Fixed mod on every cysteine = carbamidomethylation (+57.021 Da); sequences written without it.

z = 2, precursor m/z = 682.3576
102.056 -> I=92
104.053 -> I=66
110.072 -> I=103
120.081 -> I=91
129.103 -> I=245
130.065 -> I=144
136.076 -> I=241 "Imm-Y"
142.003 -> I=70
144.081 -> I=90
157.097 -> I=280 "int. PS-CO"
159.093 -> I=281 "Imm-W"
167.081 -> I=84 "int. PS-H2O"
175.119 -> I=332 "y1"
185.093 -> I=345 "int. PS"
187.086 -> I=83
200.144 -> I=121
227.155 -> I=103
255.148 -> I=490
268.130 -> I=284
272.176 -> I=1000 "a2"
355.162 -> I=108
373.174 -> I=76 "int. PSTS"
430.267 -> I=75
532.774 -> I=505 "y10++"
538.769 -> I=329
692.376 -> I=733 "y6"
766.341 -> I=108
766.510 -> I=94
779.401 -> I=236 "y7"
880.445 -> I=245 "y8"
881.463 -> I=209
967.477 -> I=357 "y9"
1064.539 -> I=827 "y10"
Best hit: WLPSTSPVTGYR
Confidence: 0.99
Other contenders: -
PTMs: none
Matched intensity: 66%
Bonds covered: 6 of 11
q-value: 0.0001
Protein: Fibronectin (Fn1, P11276)
Precursor neutral mass: 1362.701 Da
Order not fixed by the main ion series: W1-L2, P7-Y11

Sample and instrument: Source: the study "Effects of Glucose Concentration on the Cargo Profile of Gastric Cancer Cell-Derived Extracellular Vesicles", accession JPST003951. The specimen is from Mus musculus. The study asks how glucose availability shapes the cargo of extracellular vesicles released by gastric cancer cells. GAN-KP mouse gastric cancer cells were cultured in normal glucose, high glucose or long-term high glucose (a model of chronic diabetes), and EVs from the conditioned media were profiled by proteomics and transcriptomics. Recorded for this sample: strain: GAN-KP gastric cancer cells; material: extracellular vesicles from conditioned medium. The proteins underwent trypsin digestion. The instrument in this experiment was Q Exactive.